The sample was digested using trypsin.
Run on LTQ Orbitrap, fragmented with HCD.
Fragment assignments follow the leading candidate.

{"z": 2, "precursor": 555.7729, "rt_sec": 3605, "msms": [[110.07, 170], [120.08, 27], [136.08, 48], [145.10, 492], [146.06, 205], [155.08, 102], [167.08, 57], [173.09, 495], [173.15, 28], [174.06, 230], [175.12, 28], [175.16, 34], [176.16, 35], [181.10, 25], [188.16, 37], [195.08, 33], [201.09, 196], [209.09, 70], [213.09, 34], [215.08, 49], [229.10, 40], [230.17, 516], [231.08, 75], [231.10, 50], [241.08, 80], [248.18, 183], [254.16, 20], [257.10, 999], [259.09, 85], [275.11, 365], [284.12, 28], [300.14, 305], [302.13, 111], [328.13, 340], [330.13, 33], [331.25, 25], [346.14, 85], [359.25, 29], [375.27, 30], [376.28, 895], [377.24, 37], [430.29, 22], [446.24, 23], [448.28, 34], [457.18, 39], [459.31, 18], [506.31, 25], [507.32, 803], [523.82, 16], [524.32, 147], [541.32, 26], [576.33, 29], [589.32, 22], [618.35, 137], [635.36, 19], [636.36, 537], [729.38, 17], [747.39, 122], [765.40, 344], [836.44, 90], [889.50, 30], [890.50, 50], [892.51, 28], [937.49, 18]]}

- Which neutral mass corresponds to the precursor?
  Mass (neutral) 1109.531 Da, computed as (m/z − 1.00728) × 2.

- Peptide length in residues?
  It contains 7 residues.

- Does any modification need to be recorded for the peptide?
  Yes, the peptide carries acetylation on the N-terminus and a TMT 6/10/11-plex tag on K7.

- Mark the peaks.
  y1+ = 376.28, y2+ = 507.32, y3+ = 636.36, y4+ = 765.40, y5+ = 836.44, y6+ = 937.49, b1+ = 174.06, b2+ = 275.11, b3+ = 346.14, y1-NH3+ = 359.25, y3-H2O+ = 618.35, y4-H2O+ = 747.39, b2-H2O+ = 257.10, b3-H2O+ = 328.13, b4-H2O+ = 457.18, a1+ = 146.06, internal TA-CO = 145.10, internal TA-H2O = 155.08, internal TA = 173.09, internal AE = 201.09, internal EE-CO = 231.10, internal EE-H2O = 241.08, internal EE = 259.09, internal TAE-H2O = 284.12, internal TAE = 302.13, internal AEE = 330.13, whole tag = 230.17

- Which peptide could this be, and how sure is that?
  (+42.01)-MTAEEMK(+229.16)
Est. probability: 99%

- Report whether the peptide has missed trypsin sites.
  Zero missed sites.

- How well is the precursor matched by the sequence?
  Since the calculated m/z is 555.7723, the error works out to +1.1 ppm.

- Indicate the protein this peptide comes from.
  Peptidyl-prolyl cis-trans isomerase FKBP4 (FKBP4, Q02790), residues 1 to 7.

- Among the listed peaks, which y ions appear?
  y1, y2, y3, y4, y5 and y6.